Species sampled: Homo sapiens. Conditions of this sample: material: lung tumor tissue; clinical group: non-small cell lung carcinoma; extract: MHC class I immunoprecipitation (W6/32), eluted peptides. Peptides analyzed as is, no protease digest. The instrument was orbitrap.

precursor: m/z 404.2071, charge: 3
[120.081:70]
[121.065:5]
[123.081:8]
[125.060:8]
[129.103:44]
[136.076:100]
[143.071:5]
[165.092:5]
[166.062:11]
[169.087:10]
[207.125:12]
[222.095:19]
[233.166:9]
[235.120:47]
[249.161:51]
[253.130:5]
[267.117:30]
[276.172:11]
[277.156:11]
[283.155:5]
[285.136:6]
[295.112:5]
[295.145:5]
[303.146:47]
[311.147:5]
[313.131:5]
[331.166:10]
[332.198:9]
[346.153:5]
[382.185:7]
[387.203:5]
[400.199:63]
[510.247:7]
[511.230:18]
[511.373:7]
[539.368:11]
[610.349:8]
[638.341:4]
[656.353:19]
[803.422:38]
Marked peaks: y2 at 303.15; y3 at 400.20; y5 at 656.35; y6 at 803.42; b2 at 295.11; y2-H2O at 285.14; y3-H2O at 382.19; y4-H2O at 510.25; y4-NH3 at 511.23; a2 at 267.12; int PH-CO at 207.13; int PH at 235.12; int YI-CO at 249.16; int FK at 276.17; int YI at 277.16; imm F at 120.08; imm Y at 136.08
Peptide call: MYIFKQPHF
Match confidence: 99%
Molecular formula: C60H83N13O12S
Theoretical neutral mass: 1209.6005 Da
Precursor error: -0.8 ppm
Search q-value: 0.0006
Protein match: Phytanoyl-CoA dioxygenase domain-containing protein 1 (PHYHD1, Q5SRE7)
Order not shown by the fragments: M1-Y2, K5-Q6, H8-F9